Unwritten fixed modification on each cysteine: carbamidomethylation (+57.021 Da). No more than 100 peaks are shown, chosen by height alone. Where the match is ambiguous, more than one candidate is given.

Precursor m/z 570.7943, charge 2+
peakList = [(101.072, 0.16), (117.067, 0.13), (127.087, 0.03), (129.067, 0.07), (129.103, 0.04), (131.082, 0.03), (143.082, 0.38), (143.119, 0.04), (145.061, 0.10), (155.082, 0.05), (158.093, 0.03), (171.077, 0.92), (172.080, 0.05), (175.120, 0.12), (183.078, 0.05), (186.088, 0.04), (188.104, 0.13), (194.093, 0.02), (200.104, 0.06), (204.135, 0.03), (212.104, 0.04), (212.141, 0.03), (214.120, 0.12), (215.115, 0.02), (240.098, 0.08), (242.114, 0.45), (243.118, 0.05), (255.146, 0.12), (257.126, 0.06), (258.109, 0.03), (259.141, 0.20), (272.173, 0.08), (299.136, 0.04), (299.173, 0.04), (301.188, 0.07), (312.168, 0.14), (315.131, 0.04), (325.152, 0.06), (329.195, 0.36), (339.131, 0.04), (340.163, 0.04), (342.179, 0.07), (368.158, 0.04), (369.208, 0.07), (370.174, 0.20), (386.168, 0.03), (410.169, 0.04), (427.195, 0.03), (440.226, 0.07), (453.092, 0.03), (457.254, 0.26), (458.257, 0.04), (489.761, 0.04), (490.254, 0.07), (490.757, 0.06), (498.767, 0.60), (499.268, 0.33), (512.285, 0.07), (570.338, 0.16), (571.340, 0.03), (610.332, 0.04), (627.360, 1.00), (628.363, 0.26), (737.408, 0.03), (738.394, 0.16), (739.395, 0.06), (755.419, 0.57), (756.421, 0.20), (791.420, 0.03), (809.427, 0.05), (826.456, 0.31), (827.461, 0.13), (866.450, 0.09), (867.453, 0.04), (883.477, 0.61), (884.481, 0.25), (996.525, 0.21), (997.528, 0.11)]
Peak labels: y_1 at 175.120, y_2 at 272.173, y_3 at 329.195, y_4 at 457.254, y_6 at 627.360, y_7 at 755.419, y_8 at 826.456, y_9 at 883.477, y_10 at 996.525, y_10^2 at 498.767, b_2 at 145.061, b_3 at 258.109, b_4 at 315.131, b_5 at 386.168, y_1-17 at 158.093, y_2-17 at 255.146, y_3-17 at 312.168, y_4-17 at 440.226, y_6-17 at 610.332, y_7-17 at 738.394, y_8-17 at 809.427, y_9-17 at 866.450, y_10-17^2 at 490.254, b_3-18 at 240.098, b_5-18 at 368.158, a_2 at 117.067, int GP-28 at 127.087, int GA at 129.067, int P[+15.9949]G-28 at 143.082, int GP at 155.082, int P[+15.9949]G at 171.077, int QG at 186.088, int AQ at 200.104, int P[+15.9949]GA at 242.114, int GAQ at 257.126, int QGL at 299.173, int P[+15.9949]GAQ at 370.174, int P[+15.9949]GAQG at 427.195, immonium Q at 101.072, int P[+15.9949]G isotope at 172.080, int P[+15.9949]GA isotope at 243.118, y_4 isotope at 458.257, y_10-17^2 isotope at 490.757, y_10^2 isotope at 499.268, y_6 isotope at 628.363, y_7-17 isotope at 739.395, y_7 isotope at 756.421, y_8 isotope at 827.461, y_9-17 isotope at 867.453, y_9 isotope at 884.481, y_10 isotope at 997.528
Peptide candidates:
#1 GSP[+15.9949]GAQGLQGPR, highly likely
Elemental formula: C46H77N17O17 | Calculated monoisotopic mass: 1139.5683 Da | Share of listed intensity explained: 86% | Bond coverage: 9 of 11 | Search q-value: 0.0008 | Neutral mass: 1139.574 Da | Residues whose order the peaks leave open: G1-S2, G7-L8

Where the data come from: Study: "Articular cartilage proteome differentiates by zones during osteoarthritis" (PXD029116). Sample species: Homo sapiens. Sample details: material: articular cartilage; extract: deep zone. Peptides were generated by digestion with trypsin. Instrument used: Q Exactive.